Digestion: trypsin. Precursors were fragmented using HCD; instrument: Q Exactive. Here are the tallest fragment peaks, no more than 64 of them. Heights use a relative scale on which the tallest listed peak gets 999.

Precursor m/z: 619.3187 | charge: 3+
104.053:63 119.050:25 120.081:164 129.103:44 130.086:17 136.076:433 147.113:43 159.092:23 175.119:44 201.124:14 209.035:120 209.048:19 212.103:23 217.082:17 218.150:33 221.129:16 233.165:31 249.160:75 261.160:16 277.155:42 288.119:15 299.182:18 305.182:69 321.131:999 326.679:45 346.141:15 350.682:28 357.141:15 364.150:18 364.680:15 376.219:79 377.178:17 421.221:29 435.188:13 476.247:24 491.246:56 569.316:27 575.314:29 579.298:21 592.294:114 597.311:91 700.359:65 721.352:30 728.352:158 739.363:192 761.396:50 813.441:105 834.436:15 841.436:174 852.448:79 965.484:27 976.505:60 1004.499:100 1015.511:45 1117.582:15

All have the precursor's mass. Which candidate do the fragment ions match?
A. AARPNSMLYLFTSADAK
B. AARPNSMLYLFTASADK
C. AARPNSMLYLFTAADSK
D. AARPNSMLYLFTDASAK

D, sequence AARPNSMLYLFTDASAK.

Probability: 0.99
Peak identities: [(104.053, "imm. M"), (120.081, "imm. F"), (129.103, "y1-H2O"), (130.086, "y1-NH3"), (136.076, "imm. Y"), (147.113, "y1"), (201.124, "y2-NH3"), (212.103, "internal PN"), (217.082, "internal TD"), (218.150, "y2"), (233.165, "internal LF-CO"), (249.160, "internal LY-CO"), (261.160, "internal LF"), (277.155, "internal LY"), (288.119, "internal TDA"), (299.182, "b3"), (305.182, "y3"), (346.141, "internal FTD-H2O"), (364.150, "internal FTD"), (364.680, "b7^2+"), (376.219, "y4"), (421.221, "b8^2+"), (435.188, "internal FTDA"), (491.246, "y5"), (569.316, "a6"), (579.298, "b6-H2O"), (592.294, "y6"), (597.311, "b6"), (700.359, "a7"), (721.352, "y7-H2O"), (728.352, "b7"), (739.363, "y7"), (813.441, "a8"), (834.436, "y8-H2O"), (841.436, "b8"), (852.448, "y8"), (976.505, "a9"), (1004.499, "b9"), (1015.511, "y9"), (1117.582, "b10")]